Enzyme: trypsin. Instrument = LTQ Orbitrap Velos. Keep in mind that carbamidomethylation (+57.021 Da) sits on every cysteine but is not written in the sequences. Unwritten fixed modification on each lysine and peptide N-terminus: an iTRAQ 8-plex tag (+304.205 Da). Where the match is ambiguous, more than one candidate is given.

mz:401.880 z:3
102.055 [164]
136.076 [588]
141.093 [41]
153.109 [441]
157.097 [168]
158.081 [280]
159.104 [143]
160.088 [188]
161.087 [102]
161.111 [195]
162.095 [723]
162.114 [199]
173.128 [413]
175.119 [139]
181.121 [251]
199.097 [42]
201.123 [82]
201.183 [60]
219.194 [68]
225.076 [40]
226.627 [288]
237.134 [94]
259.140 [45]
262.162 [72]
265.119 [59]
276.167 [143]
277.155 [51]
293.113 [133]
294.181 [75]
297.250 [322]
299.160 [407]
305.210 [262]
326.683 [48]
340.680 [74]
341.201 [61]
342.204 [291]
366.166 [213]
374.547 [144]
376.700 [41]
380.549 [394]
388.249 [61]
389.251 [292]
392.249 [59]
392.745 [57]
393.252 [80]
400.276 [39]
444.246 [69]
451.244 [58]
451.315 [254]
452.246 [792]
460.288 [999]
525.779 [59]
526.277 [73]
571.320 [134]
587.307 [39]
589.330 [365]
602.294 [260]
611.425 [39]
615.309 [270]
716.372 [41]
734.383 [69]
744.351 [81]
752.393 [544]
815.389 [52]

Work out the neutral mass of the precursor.
1202.618 Da. Working: subtract the proton mass 1.00728 from the m/z, then multiply by 3.

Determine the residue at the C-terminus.
R = arginine.

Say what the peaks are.
imm E (102.055); imm Y (136.076); y1 (175.119); y2-NH3 (259.140); y2 (276.167); tag ion (305.210); y6^2 (376.700); precursor-CH4SO^3 (380.549); y3 (389.251); b1 (452.246); y4 (460.288); y5-H2O (571.320); y5 (589.330); b2 (615.309); y6-H2O (734.383); b3 (744.351); y6 (752.393); b4 (815.389)

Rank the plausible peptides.
M[Oxidation]YEAITR - 99%

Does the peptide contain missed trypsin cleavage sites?
No missed cleavages.